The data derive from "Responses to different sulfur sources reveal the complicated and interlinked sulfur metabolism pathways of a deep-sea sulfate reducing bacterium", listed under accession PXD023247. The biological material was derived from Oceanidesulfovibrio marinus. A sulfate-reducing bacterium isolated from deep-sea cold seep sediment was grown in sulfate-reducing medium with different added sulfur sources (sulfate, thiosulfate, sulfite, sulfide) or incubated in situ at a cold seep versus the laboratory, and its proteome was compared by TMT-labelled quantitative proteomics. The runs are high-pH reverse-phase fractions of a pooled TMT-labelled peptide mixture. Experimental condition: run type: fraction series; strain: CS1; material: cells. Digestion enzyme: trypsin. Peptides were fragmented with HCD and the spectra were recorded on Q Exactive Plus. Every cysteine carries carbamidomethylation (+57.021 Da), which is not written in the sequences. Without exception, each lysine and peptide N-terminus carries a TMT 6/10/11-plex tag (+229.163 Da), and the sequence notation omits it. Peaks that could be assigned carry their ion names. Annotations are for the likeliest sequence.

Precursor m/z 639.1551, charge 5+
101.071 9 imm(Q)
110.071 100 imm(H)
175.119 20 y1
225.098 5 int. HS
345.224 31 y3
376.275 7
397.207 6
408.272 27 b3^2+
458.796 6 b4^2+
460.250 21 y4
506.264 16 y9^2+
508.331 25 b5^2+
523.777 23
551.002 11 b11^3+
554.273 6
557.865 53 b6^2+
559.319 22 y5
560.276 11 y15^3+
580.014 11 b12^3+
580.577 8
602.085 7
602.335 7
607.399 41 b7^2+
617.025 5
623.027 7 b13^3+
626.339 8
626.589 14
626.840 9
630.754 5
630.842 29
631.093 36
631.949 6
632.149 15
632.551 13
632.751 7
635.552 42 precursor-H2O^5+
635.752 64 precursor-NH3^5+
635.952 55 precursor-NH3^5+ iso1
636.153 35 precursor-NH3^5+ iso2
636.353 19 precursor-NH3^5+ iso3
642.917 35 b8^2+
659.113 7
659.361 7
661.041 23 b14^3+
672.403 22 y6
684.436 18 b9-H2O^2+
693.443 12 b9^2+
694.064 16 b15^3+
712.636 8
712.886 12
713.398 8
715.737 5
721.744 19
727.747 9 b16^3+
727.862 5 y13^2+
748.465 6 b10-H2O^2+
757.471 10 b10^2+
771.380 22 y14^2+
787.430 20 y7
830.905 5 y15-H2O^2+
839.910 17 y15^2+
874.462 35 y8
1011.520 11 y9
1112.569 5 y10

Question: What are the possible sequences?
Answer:
1. KIDTVVVATQHSENVTHSDLVDAVR (confidence 0.99)

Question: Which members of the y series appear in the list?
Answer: y1, y3, y4, y5, y6, y7, y8, y9, y10, y13, y14 and y15.

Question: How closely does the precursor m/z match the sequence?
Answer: The theoretical value, m/z 639.1543, yields a relative error of +1.2 ppm.

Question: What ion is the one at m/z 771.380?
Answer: Assignment for m/z 771.380: y14^2+, i.e. the last 14 residues (SENVTHSDLVDAVR), charge 2+.

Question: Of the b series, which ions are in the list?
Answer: b3, b4, b5, b6, b7, b8, b9, b10, b11, b12, b13, b14, b15 and b16.